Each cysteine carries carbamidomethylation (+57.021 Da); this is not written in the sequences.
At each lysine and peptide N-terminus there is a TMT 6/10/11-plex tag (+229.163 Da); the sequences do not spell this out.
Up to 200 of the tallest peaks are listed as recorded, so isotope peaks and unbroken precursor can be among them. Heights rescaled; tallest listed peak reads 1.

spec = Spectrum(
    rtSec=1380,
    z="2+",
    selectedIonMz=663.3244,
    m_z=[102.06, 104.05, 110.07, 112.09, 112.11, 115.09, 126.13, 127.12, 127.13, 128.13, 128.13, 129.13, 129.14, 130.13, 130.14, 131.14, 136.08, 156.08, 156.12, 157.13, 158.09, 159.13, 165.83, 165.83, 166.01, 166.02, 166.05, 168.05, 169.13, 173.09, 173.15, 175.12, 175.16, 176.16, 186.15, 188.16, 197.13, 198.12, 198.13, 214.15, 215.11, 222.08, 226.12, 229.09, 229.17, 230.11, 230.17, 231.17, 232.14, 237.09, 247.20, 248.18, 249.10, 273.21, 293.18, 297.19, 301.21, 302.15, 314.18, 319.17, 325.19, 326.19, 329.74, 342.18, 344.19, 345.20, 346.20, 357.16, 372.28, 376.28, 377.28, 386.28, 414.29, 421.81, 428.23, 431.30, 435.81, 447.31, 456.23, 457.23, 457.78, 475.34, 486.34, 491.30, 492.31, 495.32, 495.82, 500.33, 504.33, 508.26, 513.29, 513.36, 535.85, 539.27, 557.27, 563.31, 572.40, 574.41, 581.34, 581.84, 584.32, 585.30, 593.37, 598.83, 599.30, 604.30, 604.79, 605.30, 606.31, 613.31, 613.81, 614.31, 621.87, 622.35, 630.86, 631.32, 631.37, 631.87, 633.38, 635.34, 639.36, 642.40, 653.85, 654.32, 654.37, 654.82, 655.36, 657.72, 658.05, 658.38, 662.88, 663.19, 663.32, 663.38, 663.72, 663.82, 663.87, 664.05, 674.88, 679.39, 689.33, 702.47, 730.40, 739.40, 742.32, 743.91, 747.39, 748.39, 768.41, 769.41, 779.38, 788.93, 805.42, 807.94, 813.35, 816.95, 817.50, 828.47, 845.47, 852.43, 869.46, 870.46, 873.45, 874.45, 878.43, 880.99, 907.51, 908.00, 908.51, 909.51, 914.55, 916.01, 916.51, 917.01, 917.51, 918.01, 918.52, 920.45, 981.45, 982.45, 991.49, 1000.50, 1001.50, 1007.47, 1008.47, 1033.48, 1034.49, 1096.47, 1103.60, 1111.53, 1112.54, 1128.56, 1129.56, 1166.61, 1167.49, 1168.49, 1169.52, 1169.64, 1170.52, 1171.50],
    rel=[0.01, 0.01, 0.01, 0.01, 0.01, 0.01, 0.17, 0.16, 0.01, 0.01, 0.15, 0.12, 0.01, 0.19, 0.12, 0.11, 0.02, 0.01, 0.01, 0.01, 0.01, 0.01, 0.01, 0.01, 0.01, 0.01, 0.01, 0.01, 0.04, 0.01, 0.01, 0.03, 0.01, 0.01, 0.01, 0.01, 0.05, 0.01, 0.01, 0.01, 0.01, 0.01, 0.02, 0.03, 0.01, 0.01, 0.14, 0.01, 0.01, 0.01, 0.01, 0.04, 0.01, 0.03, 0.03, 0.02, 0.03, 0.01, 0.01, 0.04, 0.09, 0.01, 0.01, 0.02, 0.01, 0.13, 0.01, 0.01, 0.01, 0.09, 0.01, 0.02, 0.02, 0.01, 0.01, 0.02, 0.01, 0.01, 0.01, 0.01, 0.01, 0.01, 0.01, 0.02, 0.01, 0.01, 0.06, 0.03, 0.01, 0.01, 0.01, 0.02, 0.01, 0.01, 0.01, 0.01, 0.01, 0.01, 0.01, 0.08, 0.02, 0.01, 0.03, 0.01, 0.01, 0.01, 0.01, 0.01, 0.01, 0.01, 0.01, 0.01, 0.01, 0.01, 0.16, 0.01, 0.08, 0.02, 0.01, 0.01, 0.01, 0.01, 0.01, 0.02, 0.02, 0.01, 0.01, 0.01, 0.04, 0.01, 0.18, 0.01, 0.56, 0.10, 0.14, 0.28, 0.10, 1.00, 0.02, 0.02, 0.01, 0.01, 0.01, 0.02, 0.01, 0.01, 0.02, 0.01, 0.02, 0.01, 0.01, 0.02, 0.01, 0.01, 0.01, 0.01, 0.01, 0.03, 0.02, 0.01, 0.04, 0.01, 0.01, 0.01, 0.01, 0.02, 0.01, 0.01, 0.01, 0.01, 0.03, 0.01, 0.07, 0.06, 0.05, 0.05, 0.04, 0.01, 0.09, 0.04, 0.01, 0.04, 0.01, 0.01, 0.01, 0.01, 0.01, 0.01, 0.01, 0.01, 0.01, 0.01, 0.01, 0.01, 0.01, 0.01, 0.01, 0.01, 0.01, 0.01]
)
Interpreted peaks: 175.12 is y1, 232.14 is y2, 319.17 is y3, 742.32 is y6, 813.35 is y7, 981.45 is y9, 345.20 is b1, 513.29 is b3, 584.32 is b4, 747.39 is b5, 878.43 is b6, 1007.47 is b7, 158.09 is y1-NH3, 215.11 is y2-NH3, 302.15 is y3-NH3, 654.32 is p-H2O++, 663.32 is p++, 102.06 is imm E, 104.05 is imm M, 112.09 is imm R-NH3, 136.08 is imm Y, 230.17 is whole tag, 126.13 is tag reporter, 127.12 is tag reporter, 127.13 is tag reporter, 128.13 is tag reporter, 128.13 is tag reporter, 129.13 is tag reporter, 129.14 is tag reporter, 130.13 is tag reporter, 130.14 is tag reporter, 131.14 is tag reporter, 231.17 is whole tag iso1, 346.20 is b1 iso1, 654.82 is p-H2O++ iso1, 663.82 is p++ iso1, 748.39 is b5 iso1, 982.45 is y9 iso1, 1008.47 is b7 iso1
Possible peptides:
1. DPAAYMESGR (confident, 99%)
Formula: C53[13C]4H89N14[15N]O19S; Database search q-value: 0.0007; Measured neutral mass: 1324.634 Da
Further peaks fit a co-eluting peptide: KALVEADGDEQK [z=3] - 376.28 is y1, 504.33 is y2, 633.38 is y3, 805.42 is y5, 920.45 is y6, 991.49 is y7

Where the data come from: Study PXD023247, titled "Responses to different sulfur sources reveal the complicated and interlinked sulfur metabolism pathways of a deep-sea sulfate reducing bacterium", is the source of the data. Derived from Oceanidesulfovibrio marinus. The proteins were cleaved with trypsin. Instrument: Q Exactive Plus, HCD.